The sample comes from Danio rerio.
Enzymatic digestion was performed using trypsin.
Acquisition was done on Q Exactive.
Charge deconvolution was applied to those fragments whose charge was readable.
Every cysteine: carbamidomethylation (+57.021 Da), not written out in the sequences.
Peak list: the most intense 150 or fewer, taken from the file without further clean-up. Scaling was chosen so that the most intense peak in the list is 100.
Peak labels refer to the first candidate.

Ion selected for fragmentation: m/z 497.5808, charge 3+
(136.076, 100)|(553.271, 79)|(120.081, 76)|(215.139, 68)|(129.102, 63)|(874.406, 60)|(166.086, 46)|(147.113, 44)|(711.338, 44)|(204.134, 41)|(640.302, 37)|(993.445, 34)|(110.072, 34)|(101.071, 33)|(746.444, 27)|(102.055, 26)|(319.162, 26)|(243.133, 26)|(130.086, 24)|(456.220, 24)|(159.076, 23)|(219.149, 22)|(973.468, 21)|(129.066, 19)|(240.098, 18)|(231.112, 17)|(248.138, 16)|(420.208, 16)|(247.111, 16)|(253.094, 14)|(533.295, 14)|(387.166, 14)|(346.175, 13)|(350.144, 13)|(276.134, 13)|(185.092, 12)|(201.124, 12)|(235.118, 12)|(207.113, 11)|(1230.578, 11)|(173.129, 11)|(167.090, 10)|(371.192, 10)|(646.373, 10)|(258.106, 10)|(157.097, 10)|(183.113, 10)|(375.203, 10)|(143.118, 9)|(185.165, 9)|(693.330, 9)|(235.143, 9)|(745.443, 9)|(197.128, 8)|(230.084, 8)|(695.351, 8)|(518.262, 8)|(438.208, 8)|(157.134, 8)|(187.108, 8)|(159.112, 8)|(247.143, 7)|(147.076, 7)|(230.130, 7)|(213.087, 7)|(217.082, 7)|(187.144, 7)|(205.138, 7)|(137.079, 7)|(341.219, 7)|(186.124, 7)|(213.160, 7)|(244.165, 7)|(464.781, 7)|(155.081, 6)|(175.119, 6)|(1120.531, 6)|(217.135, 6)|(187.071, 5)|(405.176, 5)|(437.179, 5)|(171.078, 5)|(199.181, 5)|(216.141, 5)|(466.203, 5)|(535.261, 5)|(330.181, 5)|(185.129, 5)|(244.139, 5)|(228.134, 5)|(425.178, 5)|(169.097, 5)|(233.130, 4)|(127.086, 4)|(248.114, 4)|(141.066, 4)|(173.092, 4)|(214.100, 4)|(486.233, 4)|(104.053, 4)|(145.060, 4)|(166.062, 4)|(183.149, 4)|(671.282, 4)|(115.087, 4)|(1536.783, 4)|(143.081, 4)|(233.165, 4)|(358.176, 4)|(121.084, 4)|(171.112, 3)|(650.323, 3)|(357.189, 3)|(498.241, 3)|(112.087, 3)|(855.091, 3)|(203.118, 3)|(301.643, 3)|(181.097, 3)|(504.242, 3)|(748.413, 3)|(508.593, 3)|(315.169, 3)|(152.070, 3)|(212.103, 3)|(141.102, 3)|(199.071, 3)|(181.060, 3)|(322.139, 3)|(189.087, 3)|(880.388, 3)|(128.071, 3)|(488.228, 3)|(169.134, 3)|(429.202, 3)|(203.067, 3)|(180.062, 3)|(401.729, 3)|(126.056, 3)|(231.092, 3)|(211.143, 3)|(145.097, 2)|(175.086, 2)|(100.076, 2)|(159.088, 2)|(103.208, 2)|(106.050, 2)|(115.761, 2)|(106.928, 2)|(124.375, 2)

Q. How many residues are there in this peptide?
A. 13 residues in total.

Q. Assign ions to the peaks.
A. imm(Q) at 101.071, imm(E) at 102.055, imm(H) at 110.072, imm(F) at 120.081, imm(F) 13C at 121.084, y1-H2O+ at 129.102, y1-NH3+ at 130.086, imm(Y) at 136.076, imm(Y) 13C at 137.079, internal AS-H2O at 141.066, y1+ at 147.113, internal SP-CO at 157.097, internal AS at 159.076, internal SP at 185.092, y2-H2O+ at 186.124, y2-NH3+ at 187.108, y2+ at 204.134, y2+ 13C at 205.138, a2+ at 215.139, a2+ 13C at 216.141, internal FV-CO at 219.149, internal PH at 235.118, internal EQ-H2O at 240.098, b2+ at 243.133, b2+ 13C at 244.139, internal FV at 247.143, internal QF-CO at 248.138, internal HD at 253.094, internal EQ at 258.106, internal QF at 276.134, y3+ at 319.162, internal YAS at 322.139, internal PHD at 350.144, b3+ at 371.192, internal QFV at 375.203, internal EQF-H2O at 387.166, internal EQF at 405.176, internal SPHD at 437.179, y4-H2O+ at 438.208, y4+ at 456.220, internal EQFV at 504.242, b4+ at 518.262, y5-H2O+ at 535.261, y5+ at 553.271, y6+ at 640.302, y7-H2O+ at 693.330, y7+ at 711.338, y8+ at 874.406, y9+ at 973.468, y10+ at 1120.531, y11-H2O+ at 1230.578

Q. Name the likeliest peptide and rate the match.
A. IEQFVYASPHDGK
How sure: almost certain, 99%

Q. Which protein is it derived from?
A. Serine--tRNA ligase, cytoplasmic (sars1, Q6DRC0), residues 324 to 336.

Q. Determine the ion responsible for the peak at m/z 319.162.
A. The peak at m/z 319.162 is y3+: the last 3 residues (DGK), charge 1+.

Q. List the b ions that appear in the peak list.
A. b2, b3 and b4.

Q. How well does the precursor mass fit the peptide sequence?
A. The deviation from the calculated m/z of 497.5807 is +0.3 ppm.